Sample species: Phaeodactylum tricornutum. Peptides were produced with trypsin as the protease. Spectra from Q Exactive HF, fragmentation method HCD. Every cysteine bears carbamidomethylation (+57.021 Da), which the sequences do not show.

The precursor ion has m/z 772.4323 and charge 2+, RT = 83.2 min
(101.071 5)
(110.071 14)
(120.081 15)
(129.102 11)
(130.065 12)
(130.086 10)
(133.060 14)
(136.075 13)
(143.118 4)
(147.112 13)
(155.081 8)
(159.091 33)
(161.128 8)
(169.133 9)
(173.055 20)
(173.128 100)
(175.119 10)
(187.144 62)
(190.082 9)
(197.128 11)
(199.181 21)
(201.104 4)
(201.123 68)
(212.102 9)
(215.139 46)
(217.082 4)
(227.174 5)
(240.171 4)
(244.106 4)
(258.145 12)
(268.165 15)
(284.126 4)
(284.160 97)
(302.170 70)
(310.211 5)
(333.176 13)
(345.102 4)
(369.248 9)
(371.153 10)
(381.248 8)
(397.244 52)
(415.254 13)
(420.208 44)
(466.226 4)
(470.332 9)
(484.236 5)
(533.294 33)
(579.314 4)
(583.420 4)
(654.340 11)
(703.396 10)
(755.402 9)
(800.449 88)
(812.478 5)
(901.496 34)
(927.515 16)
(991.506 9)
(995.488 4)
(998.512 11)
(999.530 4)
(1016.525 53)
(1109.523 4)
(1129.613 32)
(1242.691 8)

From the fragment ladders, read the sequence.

Neutral mass 1542.850 Da (precursor m/z 772.4323, 2+).

y ladder from the C-terminus, baseline water + proton = 19.018:
y1 147.112: +128.094 = K
y ion 333.176: +186.064 = a gap, perhaps W, or A + D, or E + G
y ion 420.208: +87.032 = S
y ion 533.294: +113.086 = L/I
y ion 703.396: +170.102 = a gap, perhaps A + V, or G + L/I
y ion 800.449: +97.053 = P
y ion 901.496: +101.047 = T
y ion 1016.525: +115.029 = D
y ion 1129.613: +113.088 = L/I
y ion 1242.691: +113.078 = L/I
Intact peptide (MH+) less the final y ion: 301.17 = unidentified residues

b ions: N-terminus first, starting mass one proton (1.007):
b2 201.123: +200.116 = a gap, perhaps L/I + S, or T + V
b3 302.170: +101.047 = T
b4 415.254: +113.084 = L/I

Result: [gap 200.116]TLLDTP[gap 170.102]LS[gap 186.064]K, incomplete where a mass is shown. Each L may be isoleucine.

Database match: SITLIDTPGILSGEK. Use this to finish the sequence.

200.116: SI, 200.116 by calculation
170.102: GI, 170.106 by calculation
186.064: GE, 186.064 by calculation
Total: 1542.850 Da calculated, 1542.850 Da from the precursor.

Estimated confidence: almost certain
Labelled peaks:
* 173.128 = a2
* 284.160 = b3-H2O
* 800.449 = y8
* 302.170 = b3
* 201.123 = b2
* 187.144 = int IT-CO
* 1016.525 = y10
* 397.244 = b4-H2O
* 215.139 = int IT
* 420.208 = y4
* 901.496 = y9
* 533.294 = y5
* 1129.613 = y11
* 199.181 = int LI-CO
* 268.165 = int PGI
* 415.254 = b4
* 333.176 = y3
* 147.112 = y1
* 258.145 = y2-H2O
* 998.512 = y10-H2O
* 129.102 = y1-H2O
* 197.128 = int IT-H2O
* 130.086 = y1-NH3
* 371.153 = int DTPG
* 703.396 = y7
* 381.248 = int PGIL
* 155.081 = int PG
* 1242.691 = y12
* 227.174 = int LI
* 217.082 = int DT